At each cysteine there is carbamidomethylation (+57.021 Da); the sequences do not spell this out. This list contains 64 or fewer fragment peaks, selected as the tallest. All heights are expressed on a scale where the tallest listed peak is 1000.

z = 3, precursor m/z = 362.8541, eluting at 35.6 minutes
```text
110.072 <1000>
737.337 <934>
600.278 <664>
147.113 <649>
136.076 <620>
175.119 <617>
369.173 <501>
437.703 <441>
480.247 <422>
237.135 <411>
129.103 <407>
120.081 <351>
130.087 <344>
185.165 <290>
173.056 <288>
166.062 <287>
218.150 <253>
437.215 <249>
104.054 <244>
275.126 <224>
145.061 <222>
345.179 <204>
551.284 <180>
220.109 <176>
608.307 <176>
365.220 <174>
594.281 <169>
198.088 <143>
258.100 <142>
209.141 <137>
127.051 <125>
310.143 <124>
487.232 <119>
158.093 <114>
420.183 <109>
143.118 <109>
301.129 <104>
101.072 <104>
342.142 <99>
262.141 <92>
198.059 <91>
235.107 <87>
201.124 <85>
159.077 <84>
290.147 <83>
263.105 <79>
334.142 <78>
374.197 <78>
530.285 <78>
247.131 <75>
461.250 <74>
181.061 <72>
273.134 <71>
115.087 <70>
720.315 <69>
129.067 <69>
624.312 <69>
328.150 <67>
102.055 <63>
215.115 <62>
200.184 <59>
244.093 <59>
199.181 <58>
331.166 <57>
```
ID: IVHHYFDR
Confidence in the match: almost certain, 99%
Modified residues: none; Theoretical neutral mass: 1085.5407 Da; Error: -0.2 ppm; Bonds covered: 7 of 7; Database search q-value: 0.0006; Source protein: Coiled-coil domain containing 134 (CCDC134, A0A8V0YA16); Protein positions: 161-168
Peak annotations:
ion	m/z
imm. H	110.072
y5	737.337
y4	600.278
imm. Y	136.076
y1	175.119
y5++	369.173
y6++	437.703
internal-VH	237.135
imm. F	120.081
a2	185.165
y3	437.215
internal-HH	275.126
internal-VH-CO	209.141
y7++	487.232
y1-NH3	158.093
internal-HY	301.129
internal-FD-CO	235.107
y2	290.147
internal-FD	263.105
internal-VHH	374.197
internal-HH-CO	247.131
internal-HY-CO	273.134
y5-NH3	720.315

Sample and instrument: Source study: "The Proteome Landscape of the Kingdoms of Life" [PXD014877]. Recorded for this sample: organism: Gallus gallus; fraction: high-pH fraction 7. Cleaved with trypsin. Instrument and fragmentation method: Q Exactive, HCD.